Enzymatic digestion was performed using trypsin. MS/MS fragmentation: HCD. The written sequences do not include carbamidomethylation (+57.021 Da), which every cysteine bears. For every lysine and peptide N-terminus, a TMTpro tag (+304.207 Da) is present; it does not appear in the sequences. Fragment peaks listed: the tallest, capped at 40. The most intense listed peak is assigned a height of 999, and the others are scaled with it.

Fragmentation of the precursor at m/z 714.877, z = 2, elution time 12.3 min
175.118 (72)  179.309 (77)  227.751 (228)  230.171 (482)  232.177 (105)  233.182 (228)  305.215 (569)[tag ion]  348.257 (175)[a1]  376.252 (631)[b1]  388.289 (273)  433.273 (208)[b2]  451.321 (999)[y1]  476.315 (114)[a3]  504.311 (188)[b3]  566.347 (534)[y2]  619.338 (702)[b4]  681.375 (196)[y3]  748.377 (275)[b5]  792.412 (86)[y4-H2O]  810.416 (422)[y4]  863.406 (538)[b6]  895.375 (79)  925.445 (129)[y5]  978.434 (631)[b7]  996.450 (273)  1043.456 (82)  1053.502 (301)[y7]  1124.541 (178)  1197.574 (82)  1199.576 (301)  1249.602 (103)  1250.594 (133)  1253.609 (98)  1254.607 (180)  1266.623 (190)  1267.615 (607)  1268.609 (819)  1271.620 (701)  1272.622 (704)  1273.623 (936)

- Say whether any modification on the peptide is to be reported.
  No, none.

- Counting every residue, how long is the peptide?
  A total of 8 residues.

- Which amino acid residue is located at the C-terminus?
  It is lysine (K).

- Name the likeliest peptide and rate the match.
  AGADEDDK
P(correct): 99%

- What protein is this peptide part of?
  Bromodomain-containing protein 2 (BRD2, P25440), residues 567 to 574.

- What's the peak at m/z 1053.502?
  mz=1053.502; ion=y7; description=the last 7 residues (GADEDDK), charge 1+

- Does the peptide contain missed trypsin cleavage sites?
  It has none.

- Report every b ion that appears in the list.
  b1, b2, b3, b4, b5, b6 and b7.